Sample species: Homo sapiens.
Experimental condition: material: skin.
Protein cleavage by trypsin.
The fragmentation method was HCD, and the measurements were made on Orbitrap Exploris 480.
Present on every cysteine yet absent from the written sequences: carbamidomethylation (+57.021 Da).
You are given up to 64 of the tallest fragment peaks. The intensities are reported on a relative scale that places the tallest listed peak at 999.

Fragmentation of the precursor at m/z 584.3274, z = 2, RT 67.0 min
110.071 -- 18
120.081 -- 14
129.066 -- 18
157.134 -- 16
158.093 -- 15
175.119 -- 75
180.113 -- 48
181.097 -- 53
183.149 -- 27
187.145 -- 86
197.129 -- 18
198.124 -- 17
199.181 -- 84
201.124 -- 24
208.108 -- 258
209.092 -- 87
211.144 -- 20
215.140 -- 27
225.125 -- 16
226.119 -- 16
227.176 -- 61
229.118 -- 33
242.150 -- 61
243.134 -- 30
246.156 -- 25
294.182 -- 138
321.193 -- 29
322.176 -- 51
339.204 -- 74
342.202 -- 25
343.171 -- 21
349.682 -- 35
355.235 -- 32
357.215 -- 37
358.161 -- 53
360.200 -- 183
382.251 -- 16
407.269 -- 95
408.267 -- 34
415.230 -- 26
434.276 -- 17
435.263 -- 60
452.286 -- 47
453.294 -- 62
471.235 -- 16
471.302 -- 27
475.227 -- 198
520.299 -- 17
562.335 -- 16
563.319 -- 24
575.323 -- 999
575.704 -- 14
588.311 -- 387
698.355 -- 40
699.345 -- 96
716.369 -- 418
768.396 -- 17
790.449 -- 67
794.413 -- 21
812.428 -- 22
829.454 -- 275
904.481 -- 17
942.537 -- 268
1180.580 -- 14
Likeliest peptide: QPILQIDNAR (99%)
Modified residues: none | Calculated monoisotopic mass: 1166.6408 Da | Mass error: -0.4 ppm | Matched intensity: 82% | Cleavages seen: 9 of 9 | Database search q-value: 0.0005 | Organism: Homo sapiens | Observed mass: 1166.640 Da | Termini: one end was not made by the enzyme | Order taken from the database: none
Ions assigned: y(1)-NH3 (158.093); y(1) (175.119); internal-PI-CO (183.149); a(2) (198.124); internal-IL-CO (199.181); internal-ID-CO (201.124); b(2)-H2O (208.108); b(2)-NH3 (209.092); internal-PI (211.144); b(2) (226.119); internal-IL (227.176); internal-ID (229.118); internal-LQ (242.150); y(2) (246.156); b(3)-H2O (321.193); b(3)-NH3 (322.176); b(3) (339.204); y(3)-NH3 (343.171); y(6)-H2O++ (349.682); internal-ILQ (355.235); y(3) (360.200); y(7)++ (415.230); b(4)-H2O (434.276); b(4)-NH3 (435.263); b(4) (452.286); y(4) (475.227); y(9)++ (520.299); b(5)-H2O (562.335); b(5)-NH3 (563.319); precursor-H2O++ (575.323); y(5) (588.311); y(6)-H2O (698.355); y(6)-NH3 (699.345); y(6) (716.369); b(7)-H2O (790.449); y(7)-NH3 (812.428); y(7) (829.454); y(8) (942.537)